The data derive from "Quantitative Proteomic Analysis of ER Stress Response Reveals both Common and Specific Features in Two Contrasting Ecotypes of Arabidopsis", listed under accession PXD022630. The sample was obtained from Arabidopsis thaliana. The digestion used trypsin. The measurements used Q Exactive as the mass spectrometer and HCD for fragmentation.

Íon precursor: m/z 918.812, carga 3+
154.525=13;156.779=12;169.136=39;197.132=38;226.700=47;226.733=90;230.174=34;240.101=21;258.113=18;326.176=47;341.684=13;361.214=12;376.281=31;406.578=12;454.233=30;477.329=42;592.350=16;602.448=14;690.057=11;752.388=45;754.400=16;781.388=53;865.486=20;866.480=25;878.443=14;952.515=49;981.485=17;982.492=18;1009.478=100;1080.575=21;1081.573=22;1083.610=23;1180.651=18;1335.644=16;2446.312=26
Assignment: [+229.1629]-MYQEPMPVEQLVQSLC[+57.0215]DTK[+229.1629]
Assignment confidence: 99%
Mods: a TMT 6/10/11-plex tag on the N-terminus, carbamidomethylation on C16 and a TMT 6/10/11-plex tag on K19
Share of listed intensity explained: 56%
Cleavages seen: 11 of 18
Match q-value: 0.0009
Neutral mass: 2753.414 Da
Termini: one end was not made by the enzyme
Order not shown by the fragments: Y2-E4, P7-V12
Fragment assignments: 230.174 is whole tag, 326.176 is PVE internal, 361.214 is b_1, 376.281 is y_1, 454.233 is PVEQ internal, 477.329 is y_2, 592.350 is y_3, 752.388 is y_4, 781.388 is b_4, 865.486 is y_5, 878.443 is b_5, 952.515 is y_6, 981.485 is a_6, 982.492 is a_6 M+1, 1009.478 is b_6, 1080.575 is y_7, 1081.573 is y_7 M+1